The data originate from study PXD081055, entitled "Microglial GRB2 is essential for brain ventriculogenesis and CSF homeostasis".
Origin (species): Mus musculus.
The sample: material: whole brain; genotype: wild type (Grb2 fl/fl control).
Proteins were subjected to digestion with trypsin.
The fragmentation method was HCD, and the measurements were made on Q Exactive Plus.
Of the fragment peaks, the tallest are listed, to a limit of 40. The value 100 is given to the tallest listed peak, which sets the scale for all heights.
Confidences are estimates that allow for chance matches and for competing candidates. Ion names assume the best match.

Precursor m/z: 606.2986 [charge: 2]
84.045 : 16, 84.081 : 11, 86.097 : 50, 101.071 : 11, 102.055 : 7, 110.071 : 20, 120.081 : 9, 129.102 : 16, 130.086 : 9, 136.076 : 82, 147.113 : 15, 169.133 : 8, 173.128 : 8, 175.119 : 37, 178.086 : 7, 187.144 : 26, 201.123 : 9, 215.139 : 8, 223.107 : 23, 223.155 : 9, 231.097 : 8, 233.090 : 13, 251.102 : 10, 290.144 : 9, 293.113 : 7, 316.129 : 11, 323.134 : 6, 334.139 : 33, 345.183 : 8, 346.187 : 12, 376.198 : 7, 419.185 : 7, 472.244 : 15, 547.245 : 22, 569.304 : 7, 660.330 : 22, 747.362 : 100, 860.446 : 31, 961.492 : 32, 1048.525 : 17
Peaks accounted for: imm(E-H2O) (84.05), imm(L/I) (86.10), imm(Q) (101.07), imm(E) (102.06), imm(Y) (136.08), internal IS-CO (173.13), y1 (175.12), internal TI-CO (187.14), internal IS (201.12), internal TI (215.14), a2 (223.11), b2-H2O (233.09), b2 (251.10), y2 (290.14), b3-H2O (334.14), y3 (419.19), y8-H2O^2 (472.24), y4 (547.25), y5 (660.33), y6 (747.36), y7 (860.45), y8 (961.49), y9 (1048.53)
Best candidate: YSTISLQEDR (prob. 99%)
Modified residues: none
Calculated monoisotopic mass: 1210.5830 Da
Precursor mass error: -0.3 ppm
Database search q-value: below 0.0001
Source protein: Hyccin 2 (Hycc2, Q8C729)
Organism: Mus musculus
Precursor neutral mass: 1210.583 Da